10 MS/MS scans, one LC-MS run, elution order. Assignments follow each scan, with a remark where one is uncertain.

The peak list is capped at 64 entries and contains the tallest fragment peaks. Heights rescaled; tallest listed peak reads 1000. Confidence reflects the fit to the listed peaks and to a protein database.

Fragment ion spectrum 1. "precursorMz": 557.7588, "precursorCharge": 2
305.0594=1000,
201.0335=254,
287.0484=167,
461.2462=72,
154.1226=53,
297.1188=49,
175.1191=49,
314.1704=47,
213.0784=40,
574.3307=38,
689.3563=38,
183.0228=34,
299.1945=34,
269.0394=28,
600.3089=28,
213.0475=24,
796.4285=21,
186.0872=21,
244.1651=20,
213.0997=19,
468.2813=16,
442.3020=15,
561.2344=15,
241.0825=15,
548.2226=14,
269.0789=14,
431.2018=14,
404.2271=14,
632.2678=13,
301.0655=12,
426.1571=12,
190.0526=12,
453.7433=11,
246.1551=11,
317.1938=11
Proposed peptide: [-17.0265]-QGQEDLGSAAR (confidence 90%)
Monoisotopic mass: 1113.5051 Da
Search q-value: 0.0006
Source protein: Tbc2 translation factor, chloroplastic (CHLRE_12g505150v5, A0A2K3D2Z7)
Position in protein: 210-220
Residues whose order the peaks leave open: Q1-Q3
Assigned peaks:
y5 461.25
b3 297.12
y1 175.12
y6 574.33
y7 689.36
y4 404.23
b4 426.16
y2 246.16
y3 317.19

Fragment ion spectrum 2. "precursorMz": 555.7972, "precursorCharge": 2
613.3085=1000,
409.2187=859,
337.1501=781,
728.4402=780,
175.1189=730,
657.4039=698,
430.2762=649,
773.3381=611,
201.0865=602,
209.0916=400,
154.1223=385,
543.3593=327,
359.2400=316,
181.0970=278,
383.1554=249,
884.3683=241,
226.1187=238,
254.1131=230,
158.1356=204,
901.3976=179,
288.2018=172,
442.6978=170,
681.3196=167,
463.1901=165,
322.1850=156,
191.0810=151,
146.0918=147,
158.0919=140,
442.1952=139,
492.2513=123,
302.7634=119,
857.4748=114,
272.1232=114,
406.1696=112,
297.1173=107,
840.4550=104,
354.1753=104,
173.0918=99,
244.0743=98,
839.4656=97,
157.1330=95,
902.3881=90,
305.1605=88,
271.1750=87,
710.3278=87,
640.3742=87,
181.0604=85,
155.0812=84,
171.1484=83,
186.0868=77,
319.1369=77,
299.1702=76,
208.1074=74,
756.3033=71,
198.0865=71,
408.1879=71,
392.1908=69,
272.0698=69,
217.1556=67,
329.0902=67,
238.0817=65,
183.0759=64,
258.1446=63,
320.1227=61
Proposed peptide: [-17.0265]-QAAEANLAALR (confidence 99%)
Monoisotopic mass: 1109.5829 Da
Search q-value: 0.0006
Source protein: Uncharacterized protein (CHLRE_06g278255v5, A0A2K3DPC8)
Position in protein: 841-851
Residues whose order the peaks leave open: Q1-A2
Assigned peaks:
y7 728.44
y1 175.12
y6 657.40
y4 430.28
y5 543.36
y3 359.24
b4 383.16
a3 226.12
b3 254.11
y2 288.20
b7 681.32
y1-17 158.09
y8 857.47
int(AAE) 272.12
y8-17 840.46
y8-18 839.47
y2-17 271.18
y6-17 640.37
a2 155.08
int(ANL) 299.17
b2 183.08

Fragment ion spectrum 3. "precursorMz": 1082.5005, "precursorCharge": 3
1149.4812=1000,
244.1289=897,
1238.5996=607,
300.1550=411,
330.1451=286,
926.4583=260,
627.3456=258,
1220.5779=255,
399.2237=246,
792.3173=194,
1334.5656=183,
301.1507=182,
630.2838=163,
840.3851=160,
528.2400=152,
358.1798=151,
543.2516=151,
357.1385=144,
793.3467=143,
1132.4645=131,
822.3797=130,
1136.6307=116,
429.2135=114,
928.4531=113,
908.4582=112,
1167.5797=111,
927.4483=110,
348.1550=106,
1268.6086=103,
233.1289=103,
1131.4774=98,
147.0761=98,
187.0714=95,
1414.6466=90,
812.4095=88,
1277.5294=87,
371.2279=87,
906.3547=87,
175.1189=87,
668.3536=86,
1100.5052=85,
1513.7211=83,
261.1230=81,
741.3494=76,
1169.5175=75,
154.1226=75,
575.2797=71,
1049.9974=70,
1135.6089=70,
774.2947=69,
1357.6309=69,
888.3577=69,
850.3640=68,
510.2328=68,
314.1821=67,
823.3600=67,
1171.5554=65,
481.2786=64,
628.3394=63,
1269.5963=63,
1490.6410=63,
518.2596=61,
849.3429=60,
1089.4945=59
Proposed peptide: EGIVPATGSNPGSAPYSVAGVGGAPSGDYSGQGGPQ (confidence 98%)
Monoisotopic mass: 3244.4909 Da
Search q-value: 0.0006
Source protein: RRM domain-containing protein (CHLRE_08g364700v5, A0A2K3DGR7)
Position in protein: 318-353
Residues whose order the peaks leave open: E1-G2, P5-S9, P11-A14, P15-A19, G20-V21, G23-A24, P25-D28, G31-G33
Assigned peaks:
y12 1149.48
y2 244.13
b14 1238.60
b3 300.16
int(PYS-18) 330.15
b10 926.46
b4 399.22
y15 1334.57
y3 301.15
y7 630.28
int(PATGSN) 528.24
y6 543.25
int(PSGD) 357.14
y8 793.35
int(PYS) 348.16
int(PY-28) 233.13
y12-18 1131.48
y1 147.08
b2 187.07
b9 812.41
y14 1277.53
a4 371.23
int(PY) 261.12
int(PYSVAG) 575.28
y17 1490.64
int(PYSVA) 518.26

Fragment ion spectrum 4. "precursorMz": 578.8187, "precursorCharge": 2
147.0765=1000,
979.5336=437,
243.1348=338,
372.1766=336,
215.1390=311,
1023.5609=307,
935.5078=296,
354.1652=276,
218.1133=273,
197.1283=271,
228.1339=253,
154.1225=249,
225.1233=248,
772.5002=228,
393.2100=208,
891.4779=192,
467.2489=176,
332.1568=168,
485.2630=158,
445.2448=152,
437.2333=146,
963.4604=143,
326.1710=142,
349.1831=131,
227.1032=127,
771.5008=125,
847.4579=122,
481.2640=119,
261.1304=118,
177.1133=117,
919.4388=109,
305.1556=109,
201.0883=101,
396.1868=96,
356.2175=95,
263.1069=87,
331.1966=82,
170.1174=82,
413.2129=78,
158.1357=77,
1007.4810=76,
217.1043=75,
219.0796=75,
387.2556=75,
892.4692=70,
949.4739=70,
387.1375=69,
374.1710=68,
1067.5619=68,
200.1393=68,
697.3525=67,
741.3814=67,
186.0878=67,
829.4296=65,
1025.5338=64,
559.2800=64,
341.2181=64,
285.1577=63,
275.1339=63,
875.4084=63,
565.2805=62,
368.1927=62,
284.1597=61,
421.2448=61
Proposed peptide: ELELINLGGAQ (confidence 99%)
Monoisotopic mass: 1155.6136 Da
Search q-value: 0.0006
Source protein: Lipoyl-binding domain-containing protein (CHLRE_03g185600v5, A0A2K3DY19)
Position in protein: 214-224
Residues whose order the peaks leave open: E1-L2
Assigned peaks:
y1 147.08
b2 243.13
b3 372.18
a2 215.14
b3-18 354.17
y2 218.11
int(LGG) 228.13
b2-18 225.12
b4-18 467.25
y4 332.16
b4 485.26
y5 445.24
y2-17 201.09
int(LEL) 356.22
int(GGA) 186.09
y6 559.28
int(LIN) 341.22
int(NLG) 285.16
y3 275.13

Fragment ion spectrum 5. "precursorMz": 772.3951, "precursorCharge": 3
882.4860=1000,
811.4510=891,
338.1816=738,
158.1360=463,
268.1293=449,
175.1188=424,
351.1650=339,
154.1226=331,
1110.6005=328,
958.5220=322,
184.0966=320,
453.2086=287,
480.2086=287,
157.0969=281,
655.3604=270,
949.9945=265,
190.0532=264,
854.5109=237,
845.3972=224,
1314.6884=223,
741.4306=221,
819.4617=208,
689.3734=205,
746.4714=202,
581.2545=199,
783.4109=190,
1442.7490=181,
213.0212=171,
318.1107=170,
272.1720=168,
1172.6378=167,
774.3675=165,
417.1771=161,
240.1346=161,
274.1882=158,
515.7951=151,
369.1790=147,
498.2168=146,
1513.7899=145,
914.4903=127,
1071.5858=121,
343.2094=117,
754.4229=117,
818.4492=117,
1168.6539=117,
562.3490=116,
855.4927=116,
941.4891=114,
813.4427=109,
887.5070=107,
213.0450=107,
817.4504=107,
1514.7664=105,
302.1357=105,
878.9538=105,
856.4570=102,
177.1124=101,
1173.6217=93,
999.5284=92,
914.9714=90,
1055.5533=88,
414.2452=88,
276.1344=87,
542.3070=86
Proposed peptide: [+42.0106]-M[+15.9949]QVAAGSDGIQKLLAAEAEAQR (confidence 90%)
Monoisotopic mass: 2314.1587 Da
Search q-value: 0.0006
Source protein: V-type proton ATPase subunit G (CHLRE_11g468550v5, A8JC42)
Position in protein: 1-22
Residues whose order the peaks leave open: G6-K12, A16-Q21
Assigned peaks:
y1 175.12
y12-18^2+ 655.36
y19^2+ 949.99
b1 190.05
y8 845.40
b2 318.11
y7 774.37
b3 417.18
y18^2+ 914.49
y10 1071.59
y19-17^2+ 941.49
y17^2+ 878.95
y20^2+ 999.53

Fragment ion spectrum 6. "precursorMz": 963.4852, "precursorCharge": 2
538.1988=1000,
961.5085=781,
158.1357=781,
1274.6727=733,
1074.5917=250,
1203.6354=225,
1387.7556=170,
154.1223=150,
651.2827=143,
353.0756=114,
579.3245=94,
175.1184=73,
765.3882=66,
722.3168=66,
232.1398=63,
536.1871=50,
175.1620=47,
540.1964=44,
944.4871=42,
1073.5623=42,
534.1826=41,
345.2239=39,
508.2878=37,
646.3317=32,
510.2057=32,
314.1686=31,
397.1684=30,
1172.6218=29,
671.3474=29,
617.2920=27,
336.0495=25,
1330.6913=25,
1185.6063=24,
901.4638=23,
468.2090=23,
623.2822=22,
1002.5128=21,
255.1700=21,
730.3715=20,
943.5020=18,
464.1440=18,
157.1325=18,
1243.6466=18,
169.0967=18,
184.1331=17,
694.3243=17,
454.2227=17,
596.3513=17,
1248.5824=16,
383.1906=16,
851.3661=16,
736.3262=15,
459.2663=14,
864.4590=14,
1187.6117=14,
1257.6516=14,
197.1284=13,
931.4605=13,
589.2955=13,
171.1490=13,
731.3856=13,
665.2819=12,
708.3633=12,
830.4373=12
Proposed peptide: [-17.0265]-QVADAQSAVATAEAAAAELR (confidence 90%)
Monoisotopic mass: 1924.9490 Da
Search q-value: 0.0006
Source protein: GRIP domain-containing protein (CHLRE_12g495800v5, A0A2K3D1Z8)
Position in protein: 801-820
Residues whose order the peaks leave open: Q1-D4, E13-L19
Assigned peaks:
y1 175.12
y16^2+ 765.39
y11 1073.56
b4 397.17
y12 1172.62
y14 1330.69
y9 901.46
b5 468.21
y10 1002.51
y13 1243.65
b8-18 736.33
b7-18 665.28
y8 830.44

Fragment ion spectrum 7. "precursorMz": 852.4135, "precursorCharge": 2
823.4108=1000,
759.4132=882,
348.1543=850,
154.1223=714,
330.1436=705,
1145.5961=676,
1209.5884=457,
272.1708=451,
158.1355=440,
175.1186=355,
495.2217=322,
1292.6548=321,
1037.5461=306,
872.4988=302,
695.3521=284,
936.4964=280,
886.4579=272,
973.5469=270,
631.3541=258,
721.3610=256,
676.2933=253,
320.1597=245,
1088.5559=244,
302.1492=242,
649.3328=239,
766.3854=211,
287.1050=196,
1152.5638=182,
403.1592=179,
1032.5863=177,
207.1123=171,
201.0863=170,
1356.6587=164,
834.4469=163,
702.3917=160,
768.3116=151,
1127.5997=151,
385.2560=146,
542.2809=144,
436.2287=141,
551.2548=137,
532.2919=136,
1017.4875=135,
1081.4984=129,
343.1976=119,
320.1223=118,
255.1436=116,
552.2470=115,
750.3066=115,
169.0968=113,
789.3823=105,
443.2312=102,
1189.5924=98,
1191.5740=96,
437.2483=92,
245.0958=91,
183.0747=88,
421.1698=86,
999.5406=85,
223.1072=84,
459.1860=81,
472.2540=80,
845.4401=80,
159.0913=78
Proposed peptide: [+42.0106]-ASFFGDTLGAYM[+15.9949]LPR (confidence 99%)
Monoisotopic mass: 1702.8025 Da
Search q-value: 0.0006
Source protein: Nucleoporin Nup133/Nup155-like N-terminal domain-containing protein (CHLRE_12g521750v5, A0A2K3D472)
Position in protein: 2-16
Residues whose order the peaks leave open: A1-S2
Assigned peaks:
y7 823.41
y7-64 759.41
b3 348.15
b3-18 330.14
y11-64 1145.60
y11 1209.59
y2 272.17
y1 175.12
b4 495.22
y12-64 1292.65
y9 1037.55
y8-64 872.50
y5 695.35
y8 936.50
y9-64 973.55
y5-64 631.35
a3 320.16
y6 766.39
y10 1152.56
b2 201.09
y12 1356.66
y6-64 702.39
b7 768.31
y3 385.26
y4 532.29
int(TLGA) 343.20
int(FGD) 320.12
y2-17 255.14
b5 552.25
b7-18 750.31
y11-18 1191.57
b2-18 183.07
int(FGDT) 421.17

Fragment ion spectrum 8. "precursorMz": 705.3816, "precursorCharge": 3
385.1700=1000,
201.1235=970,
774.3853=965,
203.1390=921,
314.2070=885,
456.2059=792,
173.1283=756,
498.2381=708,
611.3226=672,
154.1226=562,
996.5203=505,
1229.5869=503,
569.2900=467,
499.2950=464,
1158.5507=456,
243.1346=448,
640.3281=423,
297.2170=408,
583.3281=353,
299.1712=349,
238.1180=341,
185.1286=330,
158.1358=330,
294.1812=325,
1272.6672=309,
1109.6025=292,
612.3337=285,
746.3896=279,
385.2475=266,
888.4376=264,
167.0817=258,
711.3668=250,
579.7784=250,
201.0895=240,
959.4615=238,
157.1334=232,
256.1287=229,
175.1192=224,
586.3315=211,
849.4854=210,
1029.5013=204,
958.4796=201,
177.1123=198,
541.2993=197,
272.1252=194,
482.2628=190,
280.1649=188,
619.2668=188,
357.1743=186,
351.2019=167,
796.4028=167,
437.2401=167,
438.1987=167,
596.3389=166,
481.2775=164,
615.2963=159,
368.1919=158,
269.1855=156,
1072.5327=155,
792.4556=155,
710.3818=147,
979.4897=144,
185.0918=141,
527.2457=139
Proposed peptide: SLIANPPVGM[+15.9949]IYPSAEALAAL (confidence 99%)
Monoisotopic mass: 2113.1129 Da
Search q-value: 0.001
Residues whose order the peaks leave open: S1-L2, P7-V8, P13-A19, A20-L21
Assigned peaks:
int(PSAE) 385.17
b2 201.12
y2 203.14
b3 314.21
int(PSAEA) 456.21
a2 173.13
int(PPVGM[+15.9949]) 498.24
int(PPVGM[+15.9949]I) 611.32
b10 996.52
int(PSAEAL) 569.29
b5 499.30
int(IAN) 299.17
int(PSA-18) 238.12
y2-18 185.13
int(PPV) 294.18
b12 1272.67
b11 1109.60
b4 385.25
int(PSA) 256.13
b9 849.49
int(AEA) 272.13
b5-17 482.26
int(PPVG) 351.20
b6 596.34
b5-18 481.28
b8 792.46
b10-17 979.49

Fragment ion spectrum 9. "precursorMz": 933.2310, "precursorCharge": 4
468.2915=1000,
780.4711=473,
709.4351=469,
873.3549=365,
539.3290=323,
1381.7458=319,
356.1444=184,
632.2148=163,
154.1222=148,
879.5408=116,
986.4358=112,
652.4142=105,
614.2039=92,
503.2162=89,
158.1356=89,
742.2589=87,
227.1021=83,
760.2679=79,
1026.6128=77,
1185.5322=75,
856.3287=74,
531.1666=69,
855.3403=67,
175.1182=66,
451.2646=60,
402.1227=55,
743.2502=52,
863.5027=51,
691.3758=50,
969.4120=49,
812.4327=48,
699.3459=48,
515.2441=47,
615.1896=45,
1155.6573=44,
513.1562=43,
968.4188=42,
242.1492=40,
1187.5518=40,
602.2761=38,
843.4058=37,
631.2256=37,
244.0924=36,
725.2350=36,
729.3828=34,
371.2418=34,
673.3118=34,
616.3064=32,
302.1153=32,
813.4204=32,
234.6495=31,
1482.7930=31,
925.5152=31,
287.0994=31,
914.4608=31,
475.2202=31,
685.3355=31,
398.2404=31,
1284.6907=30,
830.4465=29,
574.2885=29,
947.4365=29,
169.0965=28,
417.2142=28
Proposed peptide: MSGDNDTQLIQAKM[+15.9949]ATLGLDQTPEEFVAGLAPPVR (confidence 60%); or M[+15.9949]SGDNDTQLIQAKMATLGLDQTPEEFVAGLAPPVR (confidence 25%)
The doubt is over which residue is modified.
Source protein: Uncharacterized protein (CHLRE_09g416350v5, A8J513)
Position in protein: 1-35
Assigned peaks (top candidate):
y4 468.29
y8 780.47
y7 709.44
y5 539.33
y13 1381.75
int(PEE) 356.14
y9 879.54
y6 652.41
int(PEEF) 503.22
int(PE) 227.10
y10 1026.61
y1 175.12
y4-17 451.26
int(GDND) 402.12
y13^2+ 691.38
y11 1155.66
int(QL) 242.15
int(DQ) 244.09
y3 371.24
y4^2+ 234.65
y14 1482.79
int(GDN) 287.10
y12 1284.69
int(AP) 169.10

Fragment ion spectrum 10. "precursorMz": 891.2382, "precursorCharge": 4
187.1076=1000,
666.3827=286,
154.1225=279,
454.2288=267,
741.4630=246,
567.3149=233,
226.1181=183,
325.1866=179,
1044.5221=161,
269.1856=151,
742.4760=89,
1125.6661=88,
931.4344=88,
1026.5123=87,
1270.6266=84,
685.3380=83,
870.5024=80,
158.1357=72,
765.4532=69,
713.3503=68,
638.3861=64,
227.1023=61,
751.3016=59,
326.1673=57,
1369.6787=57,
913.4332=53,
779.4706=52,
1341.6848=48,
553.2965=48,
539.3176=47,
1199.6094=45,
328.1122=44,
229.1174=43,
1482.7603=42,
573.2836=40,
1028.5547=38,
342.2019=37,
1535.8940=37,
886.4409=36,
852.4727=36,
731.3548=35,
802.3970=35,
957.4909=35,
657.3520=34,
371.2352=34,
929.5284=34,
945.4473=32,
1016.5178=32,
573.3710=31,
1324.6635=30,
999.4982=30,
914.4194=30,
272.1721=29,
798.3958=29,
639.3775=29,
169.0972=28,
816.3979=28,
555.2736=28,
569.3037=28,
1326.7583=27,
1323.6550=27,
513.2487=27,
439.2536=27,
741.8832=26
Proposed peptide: VESGSLSAAELPEVLFATQAANGAALLVPQVELVPA (confidence 90%)
Monoisotopic mass: 3560.8978 Da
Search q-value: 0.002
Source protein: Galactokinase (CHLRE_17g732300v5, A0A2K3CR25)
Position in protein: 483-518
Residues whose order the peaks leave open: V1-E2, S3-L6, S7-A8, P12-E13, F16-V28, P29-V34, P35-A36
Assigned peaks:
y2 187.11
int(PQVELV) 666.38
int(PQVE) 454.23
int(PQVEL) 567.31
int(VPQ) 325.19
b11 1044.52
b10 931.43
b11-18 1026.51
b13 1270.63
b8-18 713.35
int(PEV) 326.17
b14 1369.68
b10-18 913.43
a14 1341.68
b2 229.12
b15 1482.76
b6 573.28
int(EVL) 342.20
y8 852.47
b8 731.35
b9 802.40
a11 1016.52
y2-18 169.10
b6-18 555.27
int(LPEV) 439.25

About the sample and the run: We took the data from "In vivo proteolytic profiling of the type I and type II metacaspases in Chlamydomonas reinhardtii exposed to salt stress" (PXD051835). Sample source (organism): Chlamydomonas reinhardtii. Enzymatic digestion was performed using trypsin. Mass spectrometer Q Exactive HF, fragmentation HCD.